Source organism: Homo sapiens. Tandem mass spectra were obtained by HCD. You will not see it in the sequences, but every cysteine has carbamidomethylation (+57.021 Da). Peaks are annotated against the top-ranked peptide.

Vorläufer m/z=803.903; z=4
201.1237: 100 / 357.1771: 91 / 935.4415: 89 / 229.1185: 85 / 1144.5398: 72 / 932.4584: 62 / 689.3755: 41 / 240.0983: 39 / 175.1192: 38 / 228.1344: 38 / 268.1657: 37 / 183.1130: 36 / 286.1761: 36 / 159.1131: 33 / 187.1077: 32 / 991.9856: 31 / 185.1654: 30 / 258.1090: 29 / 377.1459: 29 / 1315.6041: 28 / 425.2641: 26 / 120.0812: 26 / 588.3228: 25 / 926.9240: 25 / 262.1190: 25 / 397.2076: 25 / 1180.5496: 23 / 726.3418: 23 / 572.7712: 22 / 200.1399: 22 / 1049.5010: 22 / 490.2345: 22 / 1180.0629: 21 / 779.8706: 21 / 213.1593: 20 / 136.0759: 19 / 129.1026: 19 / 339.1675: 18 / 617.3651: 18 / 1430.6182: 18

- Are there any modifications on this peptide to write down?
  No modifications to list.

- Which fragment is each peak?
  120.08 -> F immonium | 136.08 -> Y immonium | 159.11 -> int(VS-CO) | 175.12 -> y1 | 185.17 -> int(VI-CO) | 187.11 -> int(VS) | 200.14 -> int(QV-CO) | 201.12 -> a2 | 213.16 -> int(VI) | 228.13 -> int(QV) | 229.12 -> b2 | 240.10 -> int(EQ-H2O) | 258.11 -> int(EQ) | 262.12 -> int(NF) | 268.17 -> int(VSV-H2O) | 286.18 -> int(VSV) | 339.17 -> b3-H2O | 357.18 -> b3 | 377.15 -> int(NFD) | 425.26 -> y3 | 572.77 -> y9(2+) | 588.32 -> y4 | 689.38 -> y5 | 779.87 -> y13(2+) | 926.92 -> y16-NH3(2+) | 932.46 -> y7 | 935.44 -> y16(2+) | 991.99 -> y17(2+) | 1049.50 -> y18(2+) | 1144.54 -> y9 | 1180.06 -> y20(2+) | 1315.60 -> y11 | 1430.62 -> y12

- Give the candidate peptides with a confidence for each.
  VEQVSVVINFDLPVDKDGNPDNETYLHR
Estimated probability: 99%

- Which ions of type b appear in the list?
  b2 and b3.

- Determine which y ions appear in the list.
  y1, y3, y4, y5, y7, y9, y11, y12, y13, y16, y17, y18 and y20.